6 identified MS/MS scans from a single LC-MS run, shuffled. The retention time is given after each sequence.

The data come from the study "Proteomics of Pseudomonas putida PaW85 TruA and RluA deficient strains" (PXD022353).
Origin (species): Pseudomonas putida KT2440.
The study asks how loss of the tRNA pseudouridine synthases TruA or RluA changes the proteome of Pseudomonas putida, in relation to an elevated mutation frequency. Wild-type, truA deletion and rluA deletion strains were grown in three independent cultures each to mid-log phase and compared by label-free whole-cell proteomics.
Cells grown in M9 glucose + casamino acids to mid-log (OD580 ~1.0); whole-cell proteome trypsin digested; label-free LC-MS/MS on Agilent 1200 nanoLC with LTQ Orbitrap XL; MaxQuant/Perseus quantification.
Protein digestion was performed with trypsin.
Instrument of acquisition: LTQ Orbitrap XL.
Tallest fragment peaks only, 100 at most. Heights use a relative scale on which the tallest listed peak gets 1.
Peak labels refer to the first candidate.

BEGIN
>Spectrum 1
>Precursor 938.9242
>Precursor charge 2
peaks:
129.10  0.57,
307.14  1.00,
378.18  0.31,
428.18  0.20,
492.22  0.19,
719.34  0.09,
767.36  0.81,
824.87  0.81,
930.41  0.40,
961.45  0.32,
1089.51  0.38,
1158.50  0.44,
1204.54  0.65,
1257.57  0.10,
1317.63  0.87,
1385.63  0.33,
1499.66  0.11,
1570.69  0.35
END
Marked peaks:
307.14	y2 +C[Carbamidomethyl]K
378.18	y3 +A
492.22	y4 +N
719.34	y6 +VQ
767.36	y12^2+
824.87	y13^2+ +D
1158.50	b9
1257.57	b10 +V
1385.63	b11 +Q
1499.66	b12 +N
1570.69	b13 +A
129.10	y1-H2O
930.41	prec-NH3^2+
Likeliest peptide: LDDWELRDDVQNAC[Carbamidomethyl]K
Confidence: 99%
RT (min): 125.7

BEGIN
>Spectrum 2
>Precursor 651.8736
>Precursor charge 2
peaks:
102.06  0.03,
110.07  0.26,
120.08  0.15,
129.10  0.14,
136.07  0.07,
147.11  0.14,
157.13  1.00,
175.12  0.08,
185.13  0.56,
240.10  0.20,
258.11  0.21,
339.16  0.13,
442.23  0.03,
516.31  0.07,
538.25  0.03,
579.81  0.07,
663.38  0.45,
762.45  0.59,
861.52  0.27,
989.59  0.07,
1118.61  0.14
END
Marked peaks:
147.11	y1 +K
516.31	y4 +QQI
663.38	y5 +F
762.45	y6 +V
861.52	y7 +V
989.59	y8 +Q
1118.61	y9 +E
185.13	b2 +AI
442.23	b4 +EQ
129.10	y1-H2O
157.13	a2
240.10	internal EQ-H2O
258.11	internal EQ
102.06	E immonium
120.08	F immonium
Likeliest peptide: AIEQVVFQQIK
Confidence: 99%
RT (min): 154.1

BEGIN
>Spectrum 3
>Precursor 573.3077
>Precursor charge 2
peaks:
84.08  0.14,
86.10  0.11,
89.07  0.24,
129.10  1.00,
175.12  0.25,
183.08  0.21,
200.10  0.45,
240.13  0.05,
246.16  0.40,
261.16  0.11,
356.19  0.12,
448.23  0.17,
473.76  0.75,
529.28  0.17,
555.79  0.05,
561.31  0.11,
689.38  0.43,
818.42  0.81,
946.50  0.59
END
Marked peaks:
175.12	y1 +R
246.16	y2 +A
448.23	y4 +AM
561.31	y5 +L
689.38	y6 +Q
818.42	y7 +E
946.50	y8 +K
473.76	y8^2+
200.10	b2 +AQ
529.28	y9-NH3^2+
183.08	b2-NH3
84.08	K-NH3 immonium
86.10	L/I immonium
Likeliest peptide: AQKEQLAMAR
Confidence: 99%
RT (min): 43.2

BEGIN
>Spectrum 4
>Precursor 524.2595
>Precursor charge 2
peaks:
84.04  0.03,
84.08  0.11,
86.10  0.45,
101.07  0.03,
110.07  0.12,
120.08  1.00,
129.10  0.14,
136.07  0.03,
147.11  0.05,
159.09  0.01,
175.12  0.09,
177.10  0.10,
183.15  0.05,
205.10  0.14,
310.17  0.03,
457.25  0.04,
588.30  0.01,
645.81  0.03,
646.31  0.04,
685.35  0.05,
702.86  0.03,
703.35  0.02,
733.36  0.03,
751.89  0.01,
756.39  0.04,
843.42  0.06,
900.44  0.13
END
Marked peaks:
147.11	y1 +K
310.17	y2 +Y
457.25	y3 +F
685.35	y5 +LD
756.39	y6 +A
843.42	y7 +S
900.44	y8 +G
205.10	b2 +FG
129.10	y1-H2O
177.10	a2
84.08	K-NH3 immonium
86.10	L/I immonium
120.08	F immonium
136.07	Y immonium
Likeliest peptide: FGSALDFYK
Confidence: 99%
RT (min): 147.2

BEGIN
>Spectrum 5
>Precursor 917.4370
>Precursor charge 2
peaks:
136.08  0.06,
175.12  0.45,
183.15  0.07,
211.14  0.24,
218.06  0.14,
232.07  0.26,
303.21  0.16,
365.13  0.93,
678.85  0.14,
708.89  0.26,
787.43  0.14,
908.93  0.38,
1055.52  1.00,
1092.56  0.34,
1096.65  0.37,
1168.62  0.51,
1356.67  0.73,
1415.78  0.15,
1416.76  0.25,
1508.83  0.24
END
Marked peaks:
175.12	y1 +R
787.43	y6
1055.52	y8 +HM
1168.62	y9 +L
1356.67	y11 +GM
678.85	y11^2+
218.06	b2 +C[Carbamidomethyl]G
365.13	b3 +F
908.93	prec-NH3^2+
Likeliest peptide: C[Carbamidomethyl]GFLGMLHMEIIQER
Confidence: 90%
RT (min): 210.6

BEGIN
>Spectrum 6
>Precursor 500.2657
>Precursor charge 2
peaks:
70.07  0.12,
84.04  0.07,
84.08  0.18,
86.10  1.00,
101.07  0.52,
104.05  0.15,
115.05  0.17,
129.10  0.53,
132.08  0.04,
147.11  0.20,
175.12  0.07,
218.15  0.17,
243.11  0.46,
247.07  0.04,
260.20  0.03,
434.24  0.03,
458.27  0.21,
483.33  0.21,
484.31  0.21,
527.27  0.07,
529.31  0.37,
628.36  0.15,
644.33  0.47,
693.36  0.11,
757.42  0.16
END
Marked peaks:
175.12	y1 +R
458.27	y4 +PSV
529.31	y5 +A
644.33	y6 +D
757.42	y7 +I
115.05	b2 +GG
243.11	b3 +Q
434.24	y8-H2O^2+
70.07	P immonium
84.04	Q-NH3 immonium
86.10	L/I immonium
101.07	Q immonium
Likeliest peptide: GGQIDAPSVR
Confidence: 99%
RT (min): 58.9